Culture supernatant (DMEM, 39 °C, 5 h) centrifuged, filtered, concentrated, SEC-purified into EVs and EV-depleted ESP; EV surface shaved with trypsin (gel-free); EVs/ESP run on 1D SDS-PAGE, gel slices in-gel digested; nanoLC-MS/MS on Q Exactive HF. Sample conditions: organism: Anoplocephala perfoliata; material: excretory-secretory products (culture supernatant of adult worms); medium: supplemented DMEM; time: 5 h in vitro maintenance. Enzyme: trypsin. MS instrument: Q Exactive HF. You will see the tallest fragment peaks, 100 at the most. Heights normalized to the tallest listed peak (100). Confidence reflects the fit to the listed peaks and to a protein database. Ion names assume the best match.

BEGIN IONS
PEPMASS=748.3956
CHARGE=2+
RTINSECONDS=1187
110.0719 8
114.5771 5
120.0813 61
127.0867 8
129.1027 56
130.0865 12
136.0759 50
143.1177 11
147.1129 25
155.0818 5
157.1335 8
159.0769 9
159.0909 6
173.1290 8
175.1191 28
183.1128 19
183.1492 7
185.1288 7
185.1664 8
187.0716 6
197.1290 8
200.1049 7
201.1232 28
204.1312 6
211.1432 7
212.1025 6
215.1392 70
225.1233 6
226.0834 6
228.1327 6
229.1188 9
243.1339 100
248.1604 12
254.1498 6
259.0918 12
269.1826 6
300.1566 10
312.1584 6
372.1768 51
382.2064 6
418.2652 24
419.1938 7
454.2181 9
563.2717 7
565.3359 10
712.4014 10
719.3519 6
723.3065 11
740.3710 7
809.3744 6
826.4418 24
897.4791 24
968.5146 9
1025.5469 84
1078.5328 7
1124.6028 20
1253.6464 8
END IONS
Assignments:
* 147.1129 = y1
* 248.1604 = y2
* 418.2652 = y4
* 565.3359 = y5
* 712.4014 = y6
* 826.4418 = y7
* 897.4791 = y8
* 968.5146 = y9
* 1025.5469 = y10
* 1124.6028 = y11
* 1253.6464 = y12
* 243.1339 = b2
* 372.1768 = b3
* 1078.5328 = b10
* 129.1027 = y1-18
* 130.0865 = y1-17
* 225.1233 = b2-18
* 215.1392 = a2
* 200.1049 = internal-GAA
* 201.1232 = internal-EV-28
* 228.1327 = internal-VGA
* 229.1188 = internal-EV
* 259.0918 = internal-EE
* 120.0813 = imm. F
Top hit: IEEVGAANFFGITK - 0.99
Monoisotopic mass: 1494.7718 Da | Matched intensity: 68% | Cleavages seen: 11 of 13 | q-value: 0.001